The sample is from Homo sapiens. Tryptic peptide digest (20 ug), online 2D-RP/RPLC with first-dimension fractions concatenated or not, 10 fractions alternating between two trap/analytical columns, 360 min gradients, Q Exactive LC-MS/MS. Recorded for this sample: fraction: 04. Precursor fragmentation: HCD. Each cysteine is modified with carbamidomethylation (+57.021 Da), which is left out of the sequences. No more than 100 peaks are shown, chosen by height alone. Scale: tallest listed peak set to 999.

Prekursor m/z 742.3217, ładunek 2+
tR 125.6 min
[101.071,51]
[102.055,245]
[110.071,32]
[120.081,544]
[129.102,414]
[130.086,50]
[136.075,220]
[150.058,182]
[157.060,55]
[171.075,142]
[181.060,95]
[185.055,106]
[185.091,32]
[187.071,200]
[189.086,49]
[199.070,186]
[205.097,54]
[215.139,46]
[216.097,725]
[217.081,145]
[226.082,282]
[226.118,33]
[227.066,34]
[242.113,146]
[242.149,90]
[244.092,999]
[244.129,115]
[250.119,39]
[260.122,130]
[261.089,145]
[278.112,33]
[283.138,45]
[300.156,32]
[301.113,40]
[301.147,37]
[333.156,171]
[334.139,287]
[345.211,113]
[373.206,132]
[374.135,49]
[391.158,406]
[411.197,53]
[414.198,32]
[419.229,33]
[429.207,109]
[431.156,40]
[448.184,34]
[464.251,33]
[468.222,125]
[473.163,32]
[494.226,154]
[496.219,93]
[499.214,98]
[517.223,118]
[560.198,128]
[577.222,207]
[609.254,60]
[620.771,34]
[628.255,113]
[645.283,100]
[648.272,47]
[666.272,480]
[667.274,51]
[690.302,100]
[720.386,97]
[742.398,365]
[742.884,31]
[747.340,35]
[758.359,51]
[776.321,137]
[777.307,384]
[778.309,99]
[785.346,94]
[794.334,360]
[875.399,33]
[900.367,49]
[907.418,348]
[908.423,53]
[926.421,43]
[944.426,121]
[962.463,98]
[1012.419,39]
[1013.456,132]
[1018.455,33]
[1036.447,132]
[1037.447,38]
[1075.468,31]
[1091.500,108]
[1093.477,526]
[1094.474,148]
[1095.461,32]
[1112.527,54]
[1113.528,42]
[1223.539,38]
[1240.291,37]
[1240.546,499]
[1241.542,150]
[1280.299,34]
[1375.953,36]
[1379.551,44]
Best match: NEFGEIQGDKSEM
How sure: 99%
Mods: none
Molecular formula: C61H94N16O25S
Mass error: -0.6 ppm
Intensity explained: 68%
Bonds covered: 9 of 12
Protein match: Protein-glutamine gamma-glutamyltransferase 2 (TGM2, P21980)
Measured neutral mass: 1482.629 Da
Peak labels: imm. Q at 101.071 | imm. E at 102.055 | imm. F at 120.081 | y1 at 150.058 | int GE at 187.071 | int SE-CO at 189.086 | int SE-H2O at 199.070 | int FG at 205.097 | a2 at 216.097 | int SE at 217.081 | b2-H2O at 226.082 | b2-NH3 at 227.066 | int IQ at 242.149 | b2 at 244.092 | int DK at 244.129 | y2-H2O at 261.089 | int GEI at 300.156 | int QGD at 301.113 | int GDK at 301.147 | int EFG at 334.139 | b3-NH3 at 374.135 | b3 at 391.158 | int IQGD at 414.198 | int QGDK at 429.207 | b4-NH3 at 431.156 | b4 at 448.184 | y4 at 494.226 | b5-NH3 at 560.198 | b5 at 577.222 | y5 at 609.254 | y11²⁺ at 620.771 | y6-H2O at 648.272 | y6 at 666.272 | y6 M+1 at 667.274 | b6 at 690.302 | y7-H2O at 776.321 | y7-NH3 at 777.307 | y7-NH3 M+1 at 778.309 | y7 at 794.334 | b8 at 875.399 | y8 at 907.418 | y8 M+1 at 908.423 | y9-H2O at 1018.455 | y9 at 1036.447 | y9 M+1 at 1037.447 | y10-H2O at 1075.468 | y10 at 1093.477 | y10 M+1 at 1094.474 | y11-NH3 at 1223.539 | y11 at 1240.546 | y11 M+1 at 1241.542